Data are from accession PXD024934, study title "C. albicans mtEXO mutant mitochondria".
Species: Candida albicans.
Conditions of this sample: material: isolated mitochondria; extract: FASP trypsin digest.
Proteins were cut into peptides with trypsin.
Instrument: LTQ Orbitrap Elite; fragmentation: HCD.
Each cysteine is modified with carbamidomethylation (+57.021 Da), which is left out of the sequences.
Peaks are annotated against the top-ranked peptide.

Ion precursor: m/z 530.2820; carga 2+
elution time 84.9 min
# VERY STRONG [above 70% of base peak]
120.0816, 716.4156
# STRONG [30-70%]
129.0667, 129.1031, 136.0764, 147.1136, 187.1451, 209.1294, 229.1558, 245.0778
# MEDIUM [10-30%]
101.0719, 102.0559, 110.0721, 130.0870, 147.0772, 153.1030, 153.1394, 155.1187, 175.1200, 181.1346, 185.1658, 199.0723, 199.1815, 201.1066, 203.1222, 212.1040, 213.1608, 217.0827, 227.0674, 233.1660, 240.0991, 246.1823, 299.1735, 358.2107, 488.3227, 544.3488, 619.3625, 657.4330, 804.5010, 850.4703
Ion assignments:
y1 +R	175.1200
y4 +SIL	488.3227
y5 +M	619.3625
y6 +P	716.4156
b2 +ED	245.0778
b2-H2O	227.0674
a1	102.0559
a2	217.0827
Interpretation: EDVPMSILR [confident, 99%]
Elemental formula: C45H78N12O15S
Mass error: +6.0 ppm
Share of listed intensity explained: 23%
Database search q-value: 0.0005
Observed mass: 1058.549 Da
Stretches of unproven order: E1-D2, S6-L8